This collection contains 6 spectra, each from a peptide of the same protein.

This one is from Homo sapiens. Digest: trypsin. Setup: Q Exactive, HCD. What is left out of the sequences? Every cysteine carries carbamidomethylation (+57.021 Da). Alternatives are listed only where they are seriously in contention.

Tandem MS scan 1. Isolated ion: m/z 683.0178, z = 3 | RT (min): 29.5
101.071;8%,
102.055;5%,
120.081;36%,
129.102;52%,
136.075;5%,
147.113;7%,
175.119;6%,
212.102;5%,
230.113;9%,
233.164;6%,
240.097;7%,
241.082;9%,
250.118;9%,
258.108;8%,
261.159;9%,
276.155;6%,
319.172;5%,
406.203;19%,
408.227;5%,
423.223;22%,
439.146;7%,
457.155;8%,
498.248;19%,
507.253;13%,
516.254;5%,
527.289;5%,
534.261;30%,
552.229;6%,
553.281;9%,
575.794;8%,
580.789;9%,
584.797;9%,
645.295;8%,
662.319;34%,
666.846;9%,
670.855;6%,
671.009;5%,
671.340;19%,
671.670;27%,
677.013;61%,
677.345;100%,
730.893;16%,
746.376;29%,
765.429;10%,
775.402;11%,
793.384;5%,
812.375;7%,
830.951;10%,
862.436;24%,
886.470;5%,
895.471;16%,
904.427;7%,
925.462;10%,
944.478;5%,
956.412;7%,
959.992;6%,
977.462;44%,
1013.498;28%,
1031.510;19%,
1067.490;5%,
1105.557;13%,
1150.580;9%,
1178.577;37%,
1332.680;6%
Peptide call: QEESLKNIKDSLQQSSGR - near certain, 99%
Interpreted peaks: 175.12 = y1, 319.17 = y3, 406.20 = y4, 534.26 = y5, 662.32 = y6, 775.40 = y7, 862.44 = y8, 977.46 = y9, 1105.56 = y10, 553.28 = y10^2+, 1332.68 = y12, 666.85 = y12^2+, 730.89 = y13^2+, 830.95 = y15^2+, 895.47 = y16^2+, 959.99 = y17^2+, 258.11 = b2, 516.25 = y5-18, 645.30 = y6-17, 886.47 = y16-18^2+, 240.10 = b2-18, 241.08 = b2-17, 457.16 = b4-17, 812.38 = b7-17, 925.46 = b8-17, 584.80 = b10-17^2+, 101.07 = a1, 230.11 = a2, 677.01 = precursor-18^3+, 677.35 = precursor-17^3+, 102.06 = immonium E

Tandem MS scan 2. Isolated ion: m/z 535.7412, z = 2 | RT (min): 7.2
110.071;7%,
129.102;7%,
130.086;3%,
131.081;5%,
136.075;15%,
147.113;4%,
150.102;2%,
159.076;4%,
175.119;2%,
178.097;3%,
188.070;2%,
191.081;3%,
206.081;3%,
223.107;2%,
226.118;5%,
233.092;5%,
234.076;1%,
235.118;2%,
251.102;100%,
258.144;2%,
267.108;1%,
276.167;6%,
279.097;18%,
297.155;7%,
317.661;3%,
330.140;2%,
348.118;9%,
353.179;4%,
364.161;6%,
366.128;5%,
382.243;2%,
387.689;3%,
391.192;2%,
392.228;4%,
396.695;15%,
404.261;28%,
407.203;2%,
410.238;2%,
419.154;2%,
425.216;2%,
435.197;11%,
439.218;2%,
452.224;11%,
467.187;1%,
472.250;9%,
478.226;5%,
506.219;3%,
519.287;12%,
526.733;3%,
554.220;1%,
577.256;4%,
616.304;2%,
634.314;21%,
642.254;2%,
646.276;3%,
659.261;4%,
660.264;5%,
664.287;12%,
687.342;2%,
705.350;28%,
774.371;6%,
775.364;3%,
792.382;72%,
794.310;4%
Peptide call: DYSADDTRK - near certain, 99%
Interpreted peaks: 147.11 = y1, 404.26 = y3, 519.29 = y4, 634.31 = y5, 317.66 = y5^2+, 705.35 = y6, 353.18 = y6^2+, 792.38 = y7, 396.70 = y7^2+, 478.23 = y8^2+, 279.10 = b2, 366.13 = b3, 129.10 = y1-18, 130.09 = y1-17, 616.30 = y5-18, 687.34 = y6-18, 774.37 = y7-18, 387.69 = y7-18^2+, 348.12 = b3-18, 419.15 = b4-18, 251.10 = a2, 526.73 = precursor-18^2+, 131.08 = internal SA-28, 159.08 = internal SA, 136.08 = immonium Y

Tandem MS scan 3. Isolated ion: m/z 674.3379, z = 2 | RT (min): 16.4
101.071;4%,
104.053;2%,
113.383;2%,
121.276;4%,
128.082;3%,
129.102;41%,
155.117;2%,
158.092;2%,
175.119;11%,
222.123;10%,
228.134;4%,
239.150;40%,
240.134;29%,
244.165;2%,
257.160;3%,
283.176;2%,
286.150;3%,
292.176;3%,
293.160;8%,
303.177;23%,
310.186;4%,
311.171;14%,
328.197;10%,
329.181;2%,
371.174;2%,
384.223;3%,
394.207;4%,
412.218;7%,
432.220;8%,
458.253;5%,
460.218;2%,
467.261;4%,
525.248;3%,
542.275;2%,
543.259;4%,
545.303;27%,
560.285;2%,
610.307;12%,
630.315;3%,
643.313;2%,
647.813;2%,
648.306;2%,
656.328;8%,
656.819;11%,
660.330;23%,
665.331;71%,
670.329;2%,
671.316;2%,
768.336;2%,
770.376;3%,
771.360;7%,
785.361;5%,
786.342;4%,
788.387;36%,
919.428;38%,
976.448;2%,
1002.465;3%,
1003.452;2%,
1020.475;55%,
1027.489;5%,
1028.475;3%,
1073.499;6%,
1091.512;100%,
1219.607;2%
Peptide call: QKATMQDLEQR - near certain, 99%
Interpreted peaks: 175.12 = y1, 303.18 = y2, 432.22 = y3, 545.30 = y4, 660.33 = y5, 788.39 = y6, 919.43 = y7, 460.22 = y7^2+, 1020.48 = y8, 1091.51 = y9, 1219.61 = y10, 610.31 = y10^2+, 257.16 = b2, 328.20 = b3, 560.29 = b5, 158.09 = y1-17, 286.15 = y2-17, 770.38 = y6-18, 771.36 = y6-17, 1002.47 = y8-18, 1003.45 = y8-17, 1073.50 = y9-18, 239.15 = b2-18, 240.13 = b2-17, 310.19 = b3-18, 311.17 = b3-17, 412.22 = b4-17, 542.28 = b5-18, 543.26 = b5-17, 670.33 = b6-18, 671.32 = b6-17, 785.36 = b7-18, 786.34 = b7-17, 1027.49 = b9-18, 1028.48 = b9-17, 101.07 = a1, 665.33 = precursor-18^2+, 104.05 = immonium M

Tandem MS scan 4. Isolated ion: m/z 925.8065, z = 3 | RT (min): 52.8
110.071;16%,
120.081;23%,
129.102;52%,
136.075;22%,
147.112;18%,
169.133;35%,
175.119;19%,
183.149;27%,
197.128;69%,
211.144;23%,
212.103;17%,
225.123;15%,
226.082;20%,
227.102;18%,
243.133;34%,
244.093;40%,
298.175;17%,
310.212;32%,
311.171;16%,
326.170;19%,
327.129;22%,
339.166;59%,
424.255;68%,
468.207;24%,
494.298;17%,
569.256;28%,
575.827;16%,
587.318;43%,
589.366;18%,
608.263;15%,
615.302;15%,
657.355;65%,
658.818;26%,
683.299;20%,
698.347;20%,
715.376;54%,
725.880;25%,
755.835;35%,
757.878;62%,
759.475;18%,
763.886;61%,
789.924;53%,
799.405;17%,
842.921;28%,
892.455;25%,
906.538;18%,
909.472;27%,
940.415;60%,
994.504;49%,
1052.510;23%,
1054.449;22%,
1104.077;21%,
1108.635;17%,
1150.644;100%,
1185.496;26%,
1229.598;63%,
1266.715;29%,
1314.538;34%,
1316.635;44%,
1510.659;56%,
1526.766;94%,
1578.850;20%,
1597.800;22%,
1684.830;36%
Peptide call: (pyro)-QLNETGGPVLVSAPISPEEQDKLENK - near certain, 99%
Interpreted peaks: 147.11 = y1, 1229.60 = y10, 615.30 = y10^2+, 1316.64 = y11, 658.82 = y11^2+, 1526.77 = y13, 763.89 = y13^2+, 1597.80 = y14, 799.41 = y14^2+, 1684.83 = y15, 842.92 = y15^2+, 892.46 = y16^2+, 1104.08 = y21^2+, 225.12 = b2, 339.17 = b3, 468.21 = b4, 569.26 = b5, 683.30 = b7, 129.10 = y1-18, 608.26 = b6-18, 197.13 = a2, 311.17 = a3, 212.10 = internal GGP, 298.18 = internal PIS, 310.21 = internal PVL
Looks chimeric with: LEVPVEMNPEGYMTSR [z=2] - 175.12 = y1, 243.13 = b2, 940.42 = y8, 1185.50 = y10, 1314.54 = y11, 1510.66 = y13

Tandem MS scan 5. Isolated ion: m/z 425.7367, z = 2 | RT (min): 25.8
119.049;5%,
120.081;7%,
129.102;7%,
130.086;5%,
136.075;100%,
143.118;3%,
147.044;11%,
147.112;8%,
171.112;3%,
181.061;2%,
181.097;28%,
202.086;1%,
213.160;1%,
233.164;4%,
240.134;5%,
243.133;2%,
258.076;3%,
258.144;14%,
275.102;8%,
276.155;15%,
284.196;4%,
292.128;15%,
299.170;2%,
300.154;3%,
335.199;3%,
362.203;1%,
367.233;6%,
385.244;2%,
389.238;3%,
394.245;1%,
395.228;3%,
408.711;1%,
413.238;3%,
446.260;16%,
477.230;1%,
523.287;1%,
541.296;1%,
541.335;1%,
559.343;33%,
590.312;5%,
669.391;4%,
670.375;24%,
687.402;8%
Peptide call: YQLGIEK - near certain, 99%
Interpreted peaks: 147.11 = y1, 276.16 = y2, 389.24 = y3, 446.26 = y4, 559.34 = y5, 687.40 = y6, 292.13 = b2, 129.10 = y1-18, 130.09 = y1-17, 258.14 = y2-18, 541.34 = y5-18, 669.39 = y6-18, 670.38 = y6-17, 335.20 = y6-18^2+, 275.10 = b2-17, 143.12 = internal LG-28, 171.11 = internal LG, 243.13 = internal IE, 284.20 = internal LGI, 299.17 = internal QLG, 300.15 = internal GIE, 413.24 = internal LGIE, 136.08 = immonium Y

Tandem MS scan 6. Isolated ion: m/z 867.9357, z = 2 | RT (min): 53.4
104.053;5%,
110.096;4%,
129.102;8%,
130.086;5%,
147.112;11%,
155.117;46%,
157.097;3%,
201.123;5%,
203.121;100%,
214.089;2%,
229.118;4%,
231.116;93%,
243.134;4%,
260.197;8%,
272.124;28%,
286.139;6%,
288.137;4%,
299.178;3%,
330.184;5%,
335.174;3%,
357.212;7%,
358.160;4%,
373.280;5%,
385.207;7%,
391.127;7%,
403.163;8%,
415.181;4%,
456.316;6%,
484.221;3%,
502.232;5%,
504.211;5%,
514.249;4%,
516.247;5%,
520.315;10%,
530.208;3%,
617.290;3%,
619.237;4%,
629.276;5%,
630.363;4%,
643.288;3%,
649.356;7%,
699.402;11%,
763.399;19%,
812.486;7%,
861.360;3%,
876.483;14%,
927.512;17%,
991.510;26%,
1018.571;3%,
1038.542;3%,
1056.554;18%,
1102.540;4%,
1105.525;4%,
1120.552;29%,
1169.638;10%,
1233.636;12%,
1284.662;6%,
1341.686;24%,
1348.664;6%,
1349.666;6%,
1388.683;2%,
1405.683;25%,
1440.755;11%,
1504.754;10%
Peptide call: VMVGDLEDINEM(ox)IIK - near certain, 99%
Interpreted peaks: 147.11 = y1, 260.20 = y2, 373.28 = y3, 520.32 = y4, 649.36 = y5, 763.40 = y6, 876.48 = y7, 991.51 = y8, 1120.55 = y9, 1233.64 = y10, 1348.66 = y11, 1405.68 = y12, 1504.75 = y13, 231.12 = b2, 330.18 = b3, 502.23 = b5, 129.10 = y1-18, 130.09 = y1-17, 456.32 = y4-64, 699.40 = y6-64, 812.49 = y7-64, 927.51 = y8-64, 1056.55 = y9-64, 1102.54 = y9-18, 1169.64 = y10-64, 1284.66 = y11-64, 1341.69 = y12-64, 1440.76 = y13-64, 484.22 = b5-18, 203.12 = a2, 157.10 = internal VG, 201.12 = internal DL-28, 229.12 = internal DL, 243.13 = internal LE, 272.12 = internal VGD, 286.14 = internal GDL, 288.14 = internal MVG, 358.16 = internal DLE, 385.21 = internal VGDL, 391.13 = internal NEM(ox), 403.16 = internal MVGD, 415.18 = internal GDLE, 504.21 = internal INEM(ox), 104.05 = immonium M, 1349.67 = y11 13C

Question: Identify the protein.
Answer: Dystrophin (DMD, P11532).